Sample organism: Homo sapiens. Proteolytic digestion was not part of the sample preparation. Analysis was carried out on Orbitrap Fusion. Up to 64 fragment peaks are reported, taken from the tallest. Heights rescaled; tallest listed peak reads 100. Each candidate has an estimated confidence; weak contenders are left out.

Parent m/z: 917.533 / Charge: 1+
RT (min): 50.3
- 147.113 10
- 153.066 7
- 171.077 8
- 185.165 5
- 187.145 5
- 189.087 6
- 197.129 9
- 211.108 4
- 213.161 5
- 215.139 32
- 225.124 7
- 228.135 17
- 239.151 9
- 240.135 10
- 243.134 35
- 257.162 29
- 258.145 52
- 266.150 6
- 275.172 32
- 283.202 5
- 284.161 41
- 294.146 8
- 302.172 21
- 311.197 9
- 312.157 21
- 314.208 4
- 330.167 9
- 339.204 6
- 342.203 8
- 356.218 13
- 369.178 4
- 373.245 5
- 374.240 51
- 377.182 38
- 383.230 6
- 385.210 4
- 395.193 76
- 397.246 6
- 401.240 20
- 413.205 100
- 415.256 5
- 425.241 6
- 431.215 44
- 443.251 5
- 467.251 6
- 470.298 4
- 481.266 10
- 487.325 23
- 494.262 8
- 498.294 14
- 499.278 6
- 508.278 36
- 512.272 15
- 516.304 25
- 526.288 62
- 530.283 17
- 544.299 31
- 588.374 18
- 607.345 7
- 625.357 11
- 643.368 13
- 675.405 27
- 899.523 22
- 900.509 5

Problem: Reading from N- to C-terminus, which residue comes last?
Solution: K = lysine.

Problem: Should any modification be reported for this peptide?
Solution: No reportable modification.

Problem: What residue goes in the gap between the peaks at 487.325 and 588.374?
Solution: The difference is 101.049, which corresponds to threonine (T), residue mass 101.048.

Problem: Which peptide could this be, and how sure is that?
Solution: EISTLVQK
Match probability: 0.99
Runners-up: -

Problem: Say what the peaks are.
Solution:
  147.11 y1
  171.08 ST-H2O internal
  185.17 LV-CO internal
  189.09 ST internal
  213.16 LV internal
  215.14 a2
  228.14 VQ internal
  243.13 b2
  257.16 y2-H2O
  275.17 y2
  302.17 a3
  314.21 TLV internal
  330.17 b3
  374.24 y3
  401.24 STLV internal
  413.21 b4-H2O
  415.26 ISTL internal
  431.22 b4
  470.30 y4-NH3
  487.33 y4
  516.30 a5
  526.29 b5-H2O
  544.30 b5
  588.37 y5
  625.36 b6-H2O
  643.37 b6
  675.41 y6
  899.52 precursor-H2O
  900.51 precursor-NH3

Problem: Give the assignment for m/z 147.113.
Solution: Peak at m/z 147.113, assigned y1: the last residue (K), charge 1+.

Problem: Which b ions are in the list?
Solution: b2, b3, b4, b5 and b6.

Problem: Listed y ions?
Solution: y1, y2, y3, y4, y5 and y6.

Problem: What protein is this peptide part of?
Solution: Large ribosomal subunit protein mL43 (MRPL43, Q8N983), residues 96 to 103.